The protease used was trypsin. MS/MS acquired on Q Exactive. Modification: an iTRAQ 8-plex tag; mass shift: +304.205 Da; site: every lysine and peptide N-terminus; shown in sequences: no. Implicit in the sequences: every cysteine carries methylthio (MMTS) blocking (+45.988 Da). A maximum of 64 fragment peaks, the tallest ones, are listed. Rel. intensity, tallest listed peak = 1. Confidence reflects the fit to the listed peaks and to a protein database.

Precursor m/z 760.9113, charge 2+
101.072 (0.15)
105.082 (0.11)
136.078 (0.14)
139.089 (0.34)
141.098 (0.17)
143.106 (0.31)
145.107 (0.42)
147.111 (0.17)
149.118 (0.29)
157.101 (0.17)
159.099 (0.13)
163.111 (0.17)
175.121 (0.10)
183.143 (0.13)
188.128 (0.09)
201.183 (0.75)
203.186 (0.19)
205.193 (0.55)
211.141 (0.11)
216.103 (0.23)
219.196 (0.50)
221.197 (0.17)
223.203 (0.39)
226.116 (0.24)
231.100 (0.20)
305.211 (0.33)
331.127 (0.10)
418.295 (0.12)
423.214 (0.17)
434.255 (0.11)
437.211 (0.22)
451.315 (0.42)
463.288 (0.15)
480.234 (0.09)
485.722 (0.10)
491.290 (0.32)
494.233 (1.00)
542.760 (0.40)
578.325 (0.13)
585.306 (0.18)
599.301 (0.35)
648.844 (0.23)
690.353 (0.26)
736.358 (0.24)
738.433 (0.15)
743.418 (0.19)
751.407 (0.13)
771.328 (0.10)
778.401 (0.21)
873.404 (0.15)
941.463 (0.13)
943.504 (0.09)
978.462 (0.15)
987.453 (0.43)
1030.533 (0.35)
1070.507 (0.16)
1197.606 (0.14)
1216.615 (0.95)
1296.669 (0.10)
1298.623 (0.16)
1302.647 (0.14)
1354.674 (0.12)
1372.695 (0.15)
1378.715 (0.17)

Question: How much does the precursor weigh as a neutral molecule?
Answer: Using (m/z − 1.00728) × 2, the mass is 1519.808 Da.

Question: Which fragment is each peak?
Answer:
- 451.315: y1 +K
- 743.418: y3 +YE
- 943.504: y5 +AE
- 1030.533: y6 +S
- 491.290: b1 +W
- 578.325: b2 +S
- 778.401: b4 +AE
- 941.463: b5 +Y
- 1070.507: b6 +E
- 305.211: tag ion

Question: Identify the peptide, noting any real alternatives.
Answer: WSAEYEK
Certainty: 99%
Other possibilities: none found

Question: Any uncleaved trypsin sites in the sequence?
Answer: None.

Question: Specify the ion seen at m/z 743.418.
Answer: Ion: y3. m/z: 743.418. Corresponds to the last 3 residues (YEK), charge 1+.

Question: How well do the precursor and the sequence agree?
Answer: The theoretical m/z is 760.9139, which gives an error of -3.4 ppm.

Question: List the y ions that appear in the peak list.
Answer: y1, y3, y5 and y6.